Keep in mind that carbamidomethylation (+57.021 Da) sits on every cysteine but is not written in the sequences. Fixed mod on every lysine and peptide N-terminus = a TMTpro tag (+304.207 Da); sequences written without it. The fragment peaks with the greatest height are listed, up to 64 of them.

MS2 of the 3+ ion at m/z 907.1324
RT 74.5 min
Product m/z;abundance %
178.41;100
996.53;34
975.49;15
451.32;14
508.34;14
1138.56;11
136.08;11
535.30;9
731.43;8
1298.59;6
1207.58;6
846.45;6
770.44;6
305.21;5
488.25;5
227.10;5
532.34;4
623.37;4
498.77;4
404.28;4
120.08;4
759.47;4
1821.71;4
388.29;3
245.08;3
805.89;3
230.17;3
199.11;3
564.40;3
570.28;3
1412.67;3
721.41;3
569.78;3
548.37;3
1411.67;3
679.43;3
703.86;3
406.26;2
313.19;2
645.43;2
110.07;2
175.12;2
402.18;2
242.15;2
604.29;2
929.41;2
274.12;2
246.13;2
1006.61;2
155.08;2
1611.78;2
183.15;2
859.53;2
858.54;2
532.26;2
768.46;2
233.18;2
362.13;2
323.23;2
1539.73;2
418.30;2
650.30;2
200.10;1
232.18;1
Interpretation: TEPVDEYCIQALPEFDGK
Match confidence: high, 99%
Formula: C109[13C]14H189N23[15N]4O39S
Precursor mass error: +1.7 ppm
Share of listed intensity explained: 49%
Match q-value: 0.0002
Protein's organism: Homo sapiens
Peptide ends: one end was not made by the enzyme
Stretches of unproven order: P3-V4, A11-L12, P13-E14
Ions assigned: 120.08: imm. F, 136.08: imm. Y, 199.11: EP-CO internal, 200.10: QA internal, 227.10: EP internal, 242.15: IQ internal, 245.08: DE internal, 246.13: CI-CO internal, 274.12: CI internal, 305.21: whole tag, 313.19: IQA internal, 402.18: CIQ internal, 406.26: b1, 451.32: y1, 498.77: y6++, 508.34: y2, 535.30: b2, 623.37: y3, 731.43: b4, 770.44: y4, 846.45: b5, 975.49: b6, 996.53: y6, 1138.56: b7, 1298.59: b8, 1411.67: b9, 1412.67: b9 iso1, 1539.73: b10

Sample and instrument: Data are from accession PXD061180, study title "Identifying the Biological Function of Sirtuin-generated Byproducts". Sample origin: Homo sapiens. The sample: strain: HCT116; material: cell lysate; extract: soluble fraction after 48-58 °C heat gradient; multiplexed treatments: water control, O-acetyl-ADP-ribose, ADP-ribose, nicotinamide, NAD, AMP (1 mM each). Proteolytic enzyme: trypsin. The instrument in this experiment was Orbitrap Fusion Lumos; ions were fragmented by HCD.